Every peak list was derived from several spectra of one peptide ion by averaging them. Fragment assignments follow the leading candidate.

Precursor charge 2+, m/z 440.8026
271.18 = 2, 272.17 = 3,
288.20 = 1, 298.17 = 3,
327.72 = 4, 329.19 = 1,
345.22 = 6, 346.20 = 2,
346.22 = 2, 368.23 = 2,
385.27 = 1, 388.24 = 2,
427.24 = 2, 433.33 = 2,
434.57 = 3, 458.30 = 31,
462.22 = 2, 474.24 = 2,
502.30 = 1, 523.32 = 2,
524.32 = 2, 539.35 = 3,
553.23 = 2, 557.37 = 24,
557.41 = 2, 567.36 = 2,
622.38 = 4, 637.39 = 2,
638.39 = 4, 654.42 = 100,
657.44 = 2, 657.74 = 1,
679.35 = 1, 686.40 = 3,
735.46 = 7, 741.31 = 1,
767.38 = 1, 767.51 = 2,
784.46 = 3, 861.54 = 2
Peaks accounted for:
271.18,y2-NH3
288.20,y2
327.72,y6 2+
345.22,y3
346.22,y3 isotope
458.30,y4
557.37,y5
637.39,y6-NH3
654.42,y6
767.51,y7
Candidate: IIPVLGIR - 0.99
Modifications: none; Formula: C42H77N11O9; Calculated mass: 879.5906 Da; Explained intensity: 72%

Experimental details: Taxonomy: Zea mays. Fragmentation was carried out by CID.